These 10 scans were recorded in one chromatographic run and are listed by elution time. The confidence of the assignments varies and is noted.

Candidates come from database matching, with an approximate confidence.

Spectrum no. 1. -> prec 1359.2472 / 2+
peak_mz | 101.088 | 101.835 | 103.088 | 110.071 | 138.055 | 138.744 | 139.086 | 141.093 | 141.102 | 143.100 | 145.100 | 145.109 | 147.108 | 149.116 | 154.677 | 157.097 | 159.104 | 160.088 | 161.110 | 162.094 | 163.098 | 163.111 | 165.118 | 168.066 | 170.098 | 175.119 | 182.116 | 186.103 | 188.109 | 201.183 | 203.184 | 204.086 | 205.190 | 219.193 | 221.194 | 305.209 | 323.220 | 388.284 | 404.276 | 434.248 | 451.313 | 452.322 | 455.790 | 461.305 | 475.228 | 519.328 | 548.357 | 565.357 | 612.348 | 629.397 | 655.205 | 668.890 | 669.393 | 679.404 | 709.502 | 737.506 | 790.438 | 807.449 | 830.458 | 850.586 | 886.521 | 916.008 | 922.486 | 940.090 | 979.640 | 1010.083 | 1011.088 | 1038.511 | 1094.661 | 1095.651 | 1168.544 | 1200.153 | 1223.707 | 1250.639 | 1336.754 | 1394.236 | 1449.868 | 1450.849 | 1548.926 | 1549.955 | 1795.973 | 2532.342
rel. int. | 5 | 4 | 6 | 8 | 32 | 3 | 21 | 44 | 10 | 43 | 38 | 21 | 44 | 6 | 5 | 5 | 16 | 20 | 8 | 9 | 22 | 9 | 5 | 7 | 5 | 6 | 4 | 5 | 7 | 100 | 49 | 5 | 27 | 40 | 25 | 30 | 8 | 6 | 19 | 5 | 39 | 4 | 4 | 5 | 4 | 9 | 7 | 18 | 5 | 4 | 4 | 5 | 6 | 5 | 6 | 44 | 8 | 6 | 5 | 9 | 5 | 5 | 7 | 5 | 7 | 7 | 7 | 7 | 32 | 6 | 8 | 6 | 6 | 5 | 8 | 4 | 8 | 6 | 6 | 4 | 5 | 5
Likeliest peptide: (+304.21)-K(+304.21)LEDEILVMDDQNNK(+304.21) as its M+1 isotope [high, 99%]
Modified residues: an iTRAQ 8-plex tag on the N-terminus, an iTRAQ 8-plex tag on K1 and an iTRAQ 8-plex tag on K15; Order taken from the database: M9-D10
Assigned peaks: tag ion at 305.209 | y1 at 451.313 | y2 at 565.357 | y3 at 679.404 | a1 at 709.502 | b1 at 737.506 | y4-NH3 at 790.438 | y4 at 807.449 | b2 at 850.586 | y5 at 922.486 | b3 at 979.640 | b4 at 1094.661 | y7 at 1168.544 | b5 at 1223.707 | b7 at 1449.868 | b8 at 1548.926

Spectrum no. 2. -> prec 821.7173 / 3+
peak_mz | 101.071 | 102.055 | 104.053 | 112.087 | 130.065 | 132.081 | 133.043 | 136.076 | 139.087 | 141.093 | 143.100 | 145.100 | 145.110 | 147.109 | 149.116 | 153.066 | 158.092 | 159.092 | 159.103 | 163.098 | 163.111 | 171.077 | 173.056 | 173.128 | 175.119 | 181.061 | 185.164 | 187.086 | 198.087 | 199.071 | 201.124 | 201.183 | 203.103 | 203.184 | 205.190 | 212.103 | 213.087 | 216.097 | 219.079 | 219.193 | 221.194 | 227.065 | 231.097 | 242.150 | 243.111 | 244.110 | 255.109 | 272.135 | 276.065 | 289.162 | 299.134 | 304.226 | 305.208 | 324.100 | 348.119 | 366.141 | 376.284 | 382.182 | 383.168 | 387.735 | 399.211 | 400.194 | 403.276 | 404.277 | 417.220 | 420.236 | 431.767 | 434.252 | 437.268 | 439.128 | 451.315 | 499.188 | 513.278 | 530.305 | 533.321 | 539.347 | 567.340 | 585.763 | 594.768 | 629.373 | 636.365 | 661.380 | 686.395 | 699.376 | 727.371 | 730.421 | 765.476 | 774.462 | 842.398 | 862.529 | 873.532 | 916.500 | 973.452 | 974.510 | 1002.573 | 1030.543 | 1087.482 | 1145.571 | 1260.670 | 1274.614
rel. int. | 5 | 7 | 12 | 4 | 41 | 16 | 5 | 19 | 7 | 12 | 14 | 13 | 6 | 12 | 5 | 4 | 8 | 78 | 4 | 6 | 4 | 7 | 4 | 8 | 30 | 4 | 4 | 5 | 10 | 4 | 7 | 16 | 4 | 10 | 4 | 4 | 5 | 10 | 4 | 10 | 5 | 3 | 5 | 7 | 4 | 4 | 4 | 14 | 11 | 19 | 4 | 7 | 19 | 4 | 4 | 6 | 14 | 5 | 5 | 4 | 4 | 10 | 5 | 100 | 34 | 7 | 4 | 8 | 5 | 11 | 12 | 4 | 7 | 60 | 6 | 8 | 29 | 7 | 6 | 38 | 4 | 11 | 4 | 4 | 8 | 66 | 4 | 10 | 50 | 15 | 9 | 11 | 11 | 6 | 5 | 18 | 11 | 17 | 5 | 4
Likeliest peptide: (+304.21)-VYC(+57.02)DMNTEN(+0.98)GGWTVIQNR as its M+1 isotope [fairly high, 90%]
Modified residues: an iTRAQ 8-plex tag on the N-terminus, carbamidomethylation on C3 and deamidation on N9; Order taken from the database: M5-N6
Assigned peaks: Imm-Q at 101.071 | Imm-E at 102.055 | Imm-M at 104.053 | Imm-R-NH3 at 112.087 | Imm-C(cam) at 133.043 | Imm-Y at 136.076 | y1-NH3 at 158.092 | Imm-W at 159.092 | internal N(+0.98)G at 173.056 | internal TV-CO at 173.128 | y1 at 175.119 | internal NT-H2O at 198.087 | internal TV at 201.124 | internal TE-CO at 203.103 | internal TE-H2O at 213.087 | internal NT at 216.097 | internal TE at 231.097 | internal IQ at 242.150 | internal QN at 243.111 | internal GW at 244.110 | y2-NH3 at 272.135 | internal C(+57.02)D at 276.065 | y2 at 289.162 | internal YC(+57.02) at 324.100 | a1 at 376.284 | y3-H2O at 399.211 | y3-NH3 at 400.194 | b1 at 404.277 | y3 at 417.220 | internal YC(+57.02)D at 439.128 | y4-NH3 at 513.278 | y4 at 530.305 | a2 at 539.347 | b2 at 567.340 | y5 at 629.373 | a3 at 699.376 | b3 at 727.371 | y6 at 730.421 | b4 at 842.398 | y7 at 916.500 | y9 at 1030.543 | b6 at 1087.482 | y10 at 1145.571 | y11 at 1274.614

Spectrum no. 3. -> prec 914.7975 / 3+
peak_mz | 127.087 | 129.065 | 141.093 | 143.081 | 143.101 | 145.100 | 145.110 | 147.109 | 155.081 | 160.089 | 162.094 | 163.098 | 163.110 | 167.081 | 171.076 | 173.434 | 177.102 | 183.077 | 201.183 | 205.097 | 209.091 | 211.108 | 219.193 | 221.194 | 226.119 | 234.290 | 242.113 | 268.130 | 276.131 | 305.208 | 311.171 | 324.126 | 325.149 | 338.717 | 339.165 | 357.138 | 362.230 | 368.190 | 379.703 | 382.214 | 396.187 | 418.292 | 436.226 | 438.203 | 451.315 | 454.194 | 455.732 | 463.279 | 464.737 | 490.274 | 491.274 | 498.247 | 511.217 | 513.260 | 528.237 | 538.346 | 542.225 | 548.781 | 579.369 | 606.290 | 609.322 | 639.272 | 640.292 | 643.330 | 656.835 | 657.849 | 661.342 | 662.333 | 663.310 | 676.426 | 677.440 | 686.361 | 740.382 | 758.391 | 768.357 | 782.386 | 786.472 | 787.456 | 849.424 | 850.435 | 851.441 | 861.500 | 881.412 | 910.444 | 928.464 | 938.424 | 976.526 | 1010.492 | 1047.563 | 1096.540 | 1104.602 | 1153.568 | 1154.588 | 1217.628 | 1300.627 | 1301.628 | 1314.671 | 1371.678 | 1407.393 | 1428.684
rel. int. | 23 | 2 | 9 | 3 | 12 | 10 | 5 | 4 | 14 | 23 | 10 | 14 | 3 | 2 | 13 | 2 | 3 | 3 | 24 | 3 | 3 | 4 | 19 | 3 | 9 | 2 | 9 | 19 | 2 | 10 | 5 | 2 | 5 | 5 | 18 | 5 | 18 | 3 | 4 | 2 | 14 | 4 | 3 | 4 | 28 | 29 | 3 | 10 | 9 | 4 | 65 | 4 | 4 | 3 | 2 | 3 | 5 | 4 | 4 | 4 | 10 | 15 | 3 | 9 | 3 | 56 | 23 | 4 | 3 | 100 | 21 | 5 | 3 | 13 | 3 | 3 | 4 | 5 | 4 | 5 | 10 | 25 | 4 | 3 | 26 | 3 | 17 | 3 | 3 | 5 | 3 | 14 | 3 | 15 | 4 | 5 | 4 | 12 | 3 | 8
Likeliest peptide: (+304.21)-GEP(+15.99)GPP(+15.99)GPAGFAGPP(+15.99)GADGQPGAK(+304.21) [medium, 75%]
Assigned peaks: internal GP-CO at 127.087 | internal AG at 129.065 | internal P(+15.99)G-CO at 143.081 | internal GP at 155.081 | internal P(+15.99)G at 171.076 | internal GF-CO at 177.102 | internal GF at 205.097 | internal P(+15.99)GA at 242.113 | internal AGF at 276.131 | tag ion at 305.208 | internal GPP(+15.99)G at 325.149 | y4++ at 338.717 | internal P(+15.99)GPA at 339.165 | internal P(+15.99)GAD at 357.138 | b1 at 362.230 | internal P(+15.99)GPAG at 396.187 | y1 at 451.315 | a2 at 463.279 | b2 at 491.274 | y3 at 579.369 | y10++ at 609.322 | b4-H2O at 643.330 | y11++ at 657.849 | b4 at 661.342 | y4 at 676.426 | y12++ at 686.361 | b5-H2O at 740.382 | b5 at 758.391 | y5-NH3 at 787.456 | y16-H2O++ at 850.435 | y6 at 861.500 | b7-H2O at 910.444 | b7 at 928.464 | y7 at 976.526 | y8 at 1047.563 | b9 at 1096.540 | y9 at 1104.602 | b10 at 1153.568 | y10 at 1217.628 | b11 at 1300.627 | b11 iso1 at 1301.628 | y11 at 1314.671 | b12 at 1371.678 | b13 at 1428.684

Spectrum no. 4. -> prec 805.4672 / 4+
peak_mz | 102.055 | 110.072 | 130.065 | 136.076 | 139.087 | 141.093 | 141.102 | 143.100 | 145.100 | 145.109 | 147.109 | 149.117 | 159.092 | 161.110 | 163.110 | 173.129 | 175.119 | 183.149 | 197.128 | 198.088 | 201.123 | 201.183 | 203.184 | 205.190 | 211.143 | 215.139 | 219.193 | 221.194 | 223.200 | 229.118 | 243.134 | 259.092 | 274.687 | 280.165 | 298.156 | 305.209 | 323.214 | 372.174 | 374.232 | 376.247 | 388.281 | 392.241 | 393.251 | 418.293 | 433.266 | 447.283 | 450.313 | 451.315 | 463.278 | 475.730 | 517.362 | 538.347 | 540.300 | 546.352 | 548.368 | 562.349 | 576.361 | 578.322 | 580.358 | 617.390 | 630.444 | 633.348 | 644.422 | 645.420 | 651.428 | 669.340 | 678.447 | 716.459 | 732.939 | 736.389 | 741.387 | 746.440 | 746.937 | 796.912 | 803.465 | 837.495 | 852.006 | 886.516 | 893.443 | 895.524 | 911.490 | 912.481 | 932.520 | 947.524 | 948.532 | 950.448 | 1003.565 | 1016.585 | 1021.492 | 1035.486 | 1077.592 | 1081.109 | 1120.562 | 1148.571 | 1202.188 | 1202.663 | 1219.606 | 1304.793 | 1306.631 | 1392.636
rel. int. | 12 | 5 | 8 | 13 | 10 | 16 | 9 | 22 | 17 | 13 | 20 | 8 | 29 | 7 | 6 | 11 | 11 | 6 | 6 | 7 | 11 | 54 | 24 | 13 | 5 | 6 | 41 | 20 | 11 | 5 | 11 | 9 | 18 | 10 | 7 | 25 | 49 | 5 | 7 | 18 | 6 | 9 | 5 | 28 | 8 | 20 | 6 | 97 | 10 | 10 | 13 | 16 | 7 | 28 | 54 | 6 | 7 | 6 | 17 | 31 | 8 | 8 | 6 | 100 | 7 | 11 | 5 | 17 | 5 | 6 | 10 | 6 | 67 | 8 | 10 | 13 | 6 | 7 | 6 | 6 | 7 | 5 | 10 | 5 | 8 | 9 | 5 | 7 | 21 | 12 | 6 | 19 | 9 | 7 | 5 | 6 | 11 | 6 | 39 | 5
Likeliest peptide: (+304.21)-AAVAWEAGK(+304.21)PLSIEEIEVAPPK(+304.21) as its M+1 isotope [high, 99%]
Modified residues: an iTRAQ 8-plex tag on the N-terminus, an iTRAQ 8-plex tag on K9 and an iTRAQ 8-plex tag on K22; Order taken from the database: G8-K9, P10-L11, I13-E14, I16-E17
Assigned peaks: Imm-E at 102.055 | Imm-W at 159.092 | internal LS-CO at 173.129 | internal PL-CO at 183.149 | internal LS at 201.123 | internal PL at 211.143 | internal IE-CO at 215.139 | internal EV at 229.118 | internal IE at 243.134 | internal EE at 259.092 | y2++ at 274.687 | tag ion at 305.209 | y3++ at 323.214 | internal IEE at 372.174 | b1 at 376.247 | b2 at 447.283 | y1 at 451.315 | internal PLSIE at 540.300 | b3 at 546.352 | y2 at 548.368 | b4 at 617.390 | y3 at 645.420 | internal PLSIEE at 669.340 | y4 at 716.459 | b9++ at 746.937 | b5 at 803.465 | b11++ at 852.006 | b12-H2O++ at 886.516 | b12++ at 895.524 | b6 at 932.520 | b7 at 1003.565 | b14++ at 1016.585 | b15++ at 1081.109 | b17++ at 1202.188

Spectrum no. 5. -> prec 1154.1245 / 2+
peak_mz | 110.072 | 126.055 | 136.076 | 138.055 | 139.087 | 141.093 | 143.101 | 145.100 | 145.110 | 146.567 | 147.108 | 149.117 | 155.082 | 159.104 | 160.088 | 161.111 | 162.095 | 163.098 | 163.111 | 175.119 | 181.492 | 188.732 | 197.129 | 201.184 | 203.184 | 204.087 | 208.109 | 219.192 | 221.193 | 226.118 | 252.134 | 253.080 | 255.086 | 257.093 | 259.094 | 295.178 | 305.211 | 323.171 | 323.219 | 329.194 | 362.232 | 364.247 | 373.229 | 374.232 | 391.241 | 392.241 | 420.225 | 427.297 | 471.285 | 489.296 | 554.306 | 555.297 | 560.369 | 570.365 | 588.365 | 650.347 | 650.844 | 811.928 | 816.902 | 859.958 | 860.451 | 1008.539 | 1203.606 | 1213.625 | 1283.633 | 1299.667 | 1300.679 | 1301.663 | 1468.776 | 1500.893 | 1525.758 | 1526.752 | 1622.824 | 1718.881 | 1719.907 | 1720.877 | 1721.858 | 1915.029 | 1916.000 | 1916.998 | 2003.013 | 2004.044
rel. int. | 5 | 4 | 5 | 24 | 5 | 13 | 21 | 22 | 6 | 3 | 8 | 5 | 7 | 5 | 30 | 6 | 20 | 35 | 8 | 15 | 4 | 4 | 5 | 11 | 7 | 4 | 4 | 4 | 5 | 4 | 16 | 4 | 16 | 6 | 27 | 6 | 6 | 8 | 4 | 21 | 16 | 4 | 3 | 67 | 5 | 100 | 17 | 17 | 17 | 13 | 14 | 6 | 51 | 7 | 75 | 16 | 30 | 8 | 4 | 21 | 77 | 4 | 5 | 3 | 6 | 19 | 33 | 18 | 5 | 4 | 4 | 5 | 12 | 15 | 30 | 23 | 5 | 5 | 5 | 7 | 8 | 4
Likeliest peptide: (+304.21)-SPVPPGPAPPLQ(+0.98)FYPQGPR [medium, 75%]; alternatively (+304.21)-SPVPPGPAPPLQFYPQ(+0.98)GPR [very low, 20%]
Positional isomers that this scan does not fully resolve.
Assigned peaks (top candidate): Imm-Y at 136.076 | internal PG at 155.082 | y1 at 175.119 | internal PV at 197.129 | internal PQ at 226.118 | internal PPG at 252.134 | tag ion at 305.211 | internal PGPA at 323.171 | y3 at 329.194 | a1 at 364.247 | b1 at 392.241 | internal PPGPA at 420.225 | b2-H2O at 471.285 | b2 at 489.296 | y5 at 554.306 | a3 at 560.369 | b3-H2O at 570.365 | b3 at 588.365 | y11++ at 650.844 | y15++ at 811.928 | y16++ at 860.451 | y10 at 1203.606 | y11-NH3 at 1283.633 | y11 at 1300.679 | y13 at 1468.776 | y14 at 1525.758 | y14 iso1 at 1526.752 | y15 at 1622.824 | y16 at 1719.907 | y18 at 1916.000 | y18 iso1 at 1916.998

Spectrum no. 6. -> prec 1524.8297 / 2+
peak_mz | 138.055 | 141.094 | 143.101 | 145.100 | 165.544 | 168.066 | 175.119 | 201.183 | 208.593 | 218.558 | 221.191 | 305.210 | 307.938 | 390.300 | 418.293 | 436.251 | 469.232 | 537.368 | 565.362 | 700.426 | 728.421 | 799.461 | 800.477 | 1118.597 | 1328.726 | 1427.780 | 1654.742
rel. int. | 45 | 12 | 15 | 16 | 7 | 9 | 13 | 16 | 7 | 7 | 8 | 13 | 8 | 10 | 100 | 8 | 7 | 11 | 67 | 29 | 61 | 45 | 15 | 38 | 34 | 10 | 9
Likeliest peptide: (+304.21)-LFYAPAAGGPEELVPIPGNTNYAILR as its M+1 isotope [fairly high, 90%]
Modified residues: an iTRAQ 8-plex tag on the N-terminus; Order taken from the database: P5-L13, P15-I16, P17-L25
Assigned peaks: y1 at 175.119 | tag ion at 305.210 | a1 at 390.300 | b1 at 418.293 | a2 at 537.368 | b2 at 565.362 | a3 at 700.426 | b3 at 728.421 | b4 at 799.461 | y10 at 1118.597 | y12 at 1328.726 | y13 at 1427.780

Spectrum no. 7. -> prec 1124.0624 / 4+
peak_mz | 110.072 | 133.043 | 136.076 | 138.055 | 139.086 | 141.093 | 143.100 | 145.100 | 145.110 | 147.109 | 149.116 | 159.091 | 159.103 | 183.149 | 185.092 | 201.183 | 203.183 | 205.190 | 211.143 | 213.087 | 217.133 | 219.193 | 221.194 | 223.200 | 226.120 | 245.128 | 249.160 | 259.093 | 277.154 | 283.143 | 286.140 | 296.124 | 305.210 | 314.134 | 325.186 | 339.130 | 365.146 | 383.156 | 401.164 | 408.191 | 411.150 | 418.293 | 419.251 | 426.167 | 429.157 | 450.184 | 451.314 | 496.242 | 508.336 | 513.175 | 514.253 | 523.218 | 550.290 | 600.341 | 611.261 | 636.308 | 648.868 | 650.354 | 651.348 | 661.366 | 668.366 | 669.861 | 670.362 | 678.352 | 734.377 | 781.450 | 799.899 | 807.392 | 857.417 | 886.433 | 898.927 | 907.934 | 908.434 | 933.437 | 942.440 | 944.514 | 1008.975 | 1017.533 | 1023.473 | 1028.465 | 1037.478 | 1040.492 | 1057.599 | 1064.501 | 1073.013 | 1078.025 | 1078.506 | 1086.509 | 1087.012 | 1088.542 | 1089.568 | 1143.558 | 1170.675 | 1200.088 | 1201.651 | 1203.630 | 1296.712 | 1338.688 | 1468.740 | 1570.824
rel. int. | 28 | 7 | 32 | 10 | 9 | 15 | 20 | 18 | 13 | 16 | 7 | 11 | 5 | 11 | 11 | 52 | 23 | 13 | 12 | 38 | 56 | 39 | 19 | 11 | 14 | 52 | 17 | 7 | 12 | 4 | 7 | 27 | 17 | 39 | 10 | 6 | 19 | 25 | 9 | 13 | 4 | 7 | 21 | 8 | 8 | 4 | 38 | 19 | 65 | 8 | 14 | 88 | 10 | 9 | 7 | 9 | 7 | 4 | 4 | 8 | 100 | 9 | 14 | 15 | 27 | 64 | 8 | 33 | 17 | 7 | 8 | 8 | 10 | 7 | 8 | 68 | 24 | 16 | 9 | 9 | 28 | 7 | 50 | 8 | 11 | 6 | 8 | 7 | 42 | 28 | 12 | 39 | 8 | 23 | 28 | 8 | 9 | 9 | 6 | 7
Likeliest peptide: (+304.21)-NMQEPIALHEMDTSN(+0.98)GVLLPFYDPDTSIIYLC(+57.02)GK(+304.21) as its M+2 isotope [fairly high, 90%]
Modified residues: an iTRAQ 8-plex tag on the N-terminus, deamidation on N15, carbamidomethylation on C32 and an iTRAQ 8-plex tag on K34; Order taken from the database: P5-I6, A7-L8, S14-N15, P20-D23, P24-S27
Assigned peaks: Imm-H at 110.072 | Imm-C(cam) at 133.043 | Imm-Y at 136.076 | internal PI-CO at 183.149 | internal DP-CO at 185.092 | internal PI at 211.143 | internal DP at 213.087 | internal PF-CO at 217.133 | internal PF at 245.128 | internal IY-CO at 249.160 | internal IY at 277.154 | internal PDT-H2O at 296.124 | tag ion at 305.210 | internal PDT at 314.134 | internal PDTS at 401.164 | internal PFY at 408.191 | b1 at 419.251 | internal DPDT at 429.157 | y1 at 451.314 | y2 at 508.336 | internal HEMD at 513.175 | internal PFYD at 523.218 | b2 at 550.290 | a3 at 650.354 | y3-NH3 at 651.348 | internal PIALHE at 661.366 | y3 at 668.366 | b9++ at 669.861 | b9++ iso1 at 670.362 | b3 at 678.352 | b10++ at 734.377 | y4 at 781.450 | b11++ at 799.899 | b4 at 807.392 | b12++ at 857.417 | b5-H2O at 886.433 | b13-H2O++ at 898.927 | b13++ at 907.934 | b13++ iso1 at 908.434 | b14-H2O++ at 942.440 | y5 at 944.514 | b15++ at 1008.975 | b6 at 1017.533 | b16-H2O++ at 1028.465 | b16++ at 1037.478 | y6 at 1057.599 | b17-NH3++ at 1078.506 | b17++ at 1087.012 | b18++ at 1143.558 | y7 at 1170.675 | b19++ at 1200.088 | b8 at 1201.651 | b9 at 1338.688 | y11 at 1570.824

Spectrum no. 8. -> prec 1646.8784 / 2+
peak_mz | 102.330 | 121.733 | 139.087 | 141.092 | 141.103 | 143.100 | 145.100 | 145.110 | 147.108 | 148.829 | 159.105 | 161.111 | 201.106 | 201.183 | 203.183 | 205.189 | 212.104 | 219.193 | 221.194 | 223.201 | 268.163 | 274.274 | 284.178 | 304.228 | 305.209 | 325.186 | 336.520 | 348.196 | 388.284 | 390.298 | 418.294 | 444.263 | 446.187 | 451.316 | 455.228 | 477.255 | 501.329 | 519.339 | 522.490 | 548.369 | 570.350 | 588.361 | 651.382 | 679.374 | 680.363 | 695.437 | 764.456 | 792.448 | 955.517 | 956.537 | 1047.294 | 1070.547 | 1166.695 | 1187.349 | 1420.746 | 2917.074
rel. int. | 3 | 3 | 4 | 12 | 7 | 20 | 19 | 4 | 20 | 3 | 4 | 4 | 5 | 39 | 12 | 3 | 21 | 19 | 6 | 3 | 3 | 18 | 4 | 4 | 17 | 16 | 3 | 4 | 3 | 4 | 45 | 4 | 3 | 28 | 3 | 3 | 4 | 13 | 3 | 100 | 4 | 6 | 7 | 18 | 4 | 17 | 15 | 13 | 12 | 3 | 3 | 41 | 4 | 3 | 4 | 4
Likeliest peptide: (+304.21)-ITC(+57.02)IYDPLGTISEEDLPNLFFPK(+304.21) as its M+2 isotope [fairly high, 90%]
Modified residues: an iTRAQ 8-plex tag on the N-terminus, carbamidomethylation on C3 and an iTRAQ 8-plex tag on K23; Order taken from the database: P7-L16, P17-F20
Assigned peaks: internal PN at 212.104 | internal PLG at 268.163 | tag ion at 305.209 | internal LPN at 325.186 | a1 at 390.298 | b1 at 418.294 | y1 at 451.316 | b2-H2O at 501.329 | b2 at 519.339 | y2 at 548.369 | a3 at 651.382 | b3 at 679.374 | y3 at 695.437 | a4 at 764.456 | b4 at 792.448 | b5 at 955.517 | b6 at 1070.547 | y7 at 1166.695 | b10-H2O at 1420.746

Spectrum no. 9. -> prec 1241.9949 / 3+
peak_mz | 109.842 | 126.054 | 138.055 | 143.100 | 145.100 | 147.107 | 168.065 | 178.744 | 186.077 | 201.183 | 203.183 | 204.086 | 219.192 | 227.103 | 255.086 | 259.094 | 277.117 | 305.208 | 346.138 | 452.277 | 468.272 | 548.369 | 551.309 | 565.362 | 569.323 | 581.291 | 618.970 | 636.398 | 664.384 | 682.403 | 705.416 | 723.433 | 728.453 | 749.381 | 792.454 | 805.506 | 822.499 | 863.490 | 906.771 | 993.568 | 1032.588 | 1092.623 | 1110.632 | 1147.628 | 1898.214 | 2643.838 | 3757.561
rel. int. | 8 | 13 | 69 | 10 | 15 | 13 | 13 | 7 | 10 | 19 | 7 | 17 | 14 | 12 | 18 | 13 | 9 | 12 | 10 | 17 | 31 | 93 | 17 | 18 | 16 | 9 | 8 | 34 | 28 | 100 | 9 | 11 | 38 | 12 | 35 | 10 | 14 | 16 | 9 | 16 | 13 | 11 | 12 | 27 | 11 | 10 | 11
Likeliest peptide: (+304.21)-YTLPPGVDPTQVSSSLSPEGTLTVEAPM(+15.99)PK(+304.21) as its M+1 isotope [medium, 70%]; alternatively (+304.21)-YTLPPGVDPTQVSSSLSPEGTLTVEAP(+15.99)MPK(+304.21) as its M+1 isotope [very low, 15%]
Positional isomers that this scan does not fully resolve.
Assigned peaks (top candidate): internal PE at 227.103 | tag ion at 305.208 | b1 at 468.272 | y2 at 548.369 | b2-H2O at 551.309 | b2 at 569.323 | b3-H2O at 664.384 | b3 at 682.403 | y4-CH4SO at 728.453 | y4 at 792.454 | y5 at 863.490 | b7 at 1032.588 | b8 at 1147.628

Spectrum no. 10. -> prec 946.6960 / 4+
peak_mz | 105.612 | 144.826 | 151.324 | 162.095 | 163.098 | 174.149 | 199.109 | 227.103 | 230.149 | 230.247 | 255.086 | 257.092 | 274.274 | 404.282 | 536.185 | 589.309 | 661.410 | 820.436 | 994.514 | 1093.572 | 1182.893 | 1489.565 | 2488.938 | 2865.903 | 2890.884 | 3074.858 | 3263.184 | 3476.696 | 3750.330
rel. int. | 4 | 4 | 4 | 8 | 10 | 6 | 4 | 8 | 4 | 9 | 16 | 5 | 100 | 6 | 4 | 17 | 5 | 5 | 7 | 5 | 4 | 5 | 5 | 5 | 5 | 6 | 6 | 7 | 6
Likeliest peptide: (+304.21)-VSGISMDVAVPEETGQDPALEVEQC(+57.02)SC(+57.02)PPGYR as its M+2 isotope [low, 55%]
Assigned peaks: b1 at 404.282 | y5 at 589.309 | b4 at 661.410 | b7 at 994.514 | b8 at 1093.572

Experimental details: In terms of species, the sample is from Homo sapiens. Tissue ground in liquid nitrogen, extracted in SDS/DTT/Tris buffer at 95 °C with sonication, tryptic digestion, iTRAQ labelling, LC-MS/MS on a Q Exactive. Recorded for this sample: material: uterosacral ligament connective tissue. The protease here was trypsin. Data acquired on Q Exactive.